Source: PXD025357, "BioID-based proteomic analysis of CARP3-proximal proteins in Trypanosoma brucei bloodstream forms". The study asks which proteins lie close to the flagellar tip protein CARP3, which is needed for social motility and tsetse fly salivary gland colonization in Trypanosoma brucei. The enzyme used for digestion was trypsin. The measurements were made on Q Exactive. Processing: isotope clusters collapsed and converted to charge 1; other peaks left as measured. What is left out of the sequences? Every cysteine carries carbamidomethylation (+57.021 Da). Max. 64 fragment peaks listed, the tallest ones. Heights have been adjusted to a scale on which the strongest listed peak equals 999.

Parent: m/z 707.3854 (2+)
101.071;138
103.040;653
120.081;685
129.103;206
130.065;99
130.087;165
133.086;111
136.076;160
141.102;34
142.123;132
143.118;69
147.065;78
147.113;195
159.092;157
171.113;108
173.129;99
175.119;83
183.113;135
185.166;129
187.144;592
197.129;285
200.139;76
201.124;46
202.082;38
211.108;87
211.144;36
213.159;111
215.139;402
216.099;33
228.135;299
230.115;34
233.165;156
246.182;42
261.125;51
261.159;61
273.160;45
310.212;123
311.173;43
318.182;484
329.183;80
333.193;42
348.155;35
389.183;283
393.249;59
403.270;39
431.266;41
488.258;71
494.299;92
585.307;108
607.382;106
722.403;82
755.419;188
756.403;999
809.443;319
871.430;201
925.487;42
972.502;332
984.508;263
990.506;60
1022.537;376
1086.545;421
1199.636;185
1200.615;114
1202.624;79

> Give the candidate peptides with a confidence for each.
ITLNYSDLTFVK (prob. 99%)

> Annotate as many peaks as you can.
immonium F	120.081
y1-H2O	129.103
y1-NH3	130.087
immonium Y	136.076
y1	147.113
a2	187.144
b2-H2O	197.129
b2	215.139
y2	246.182
b3-H2O	310.212
int(TLN-H2O)	311.173
int(TLN)	329.183
y3	393.249
y4	494.299
y5	607.382
y6	722.403
y7	809.443
y8	972.502
y9	1086.545
y10	1199.636

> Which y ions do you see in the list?
y1, y2, y3, y4, y5, y6, y7, y8, y9 and y10.

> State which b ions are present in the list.
b2.

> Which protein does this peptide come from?
Aminopeptidase (Tb11.02.1070, Q386F5), residues 48 to 59.

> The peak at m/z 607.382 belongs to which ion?
Ion y5 is the peak at m/z 607.382: the last 5 residues (LTFVK), charge 1+.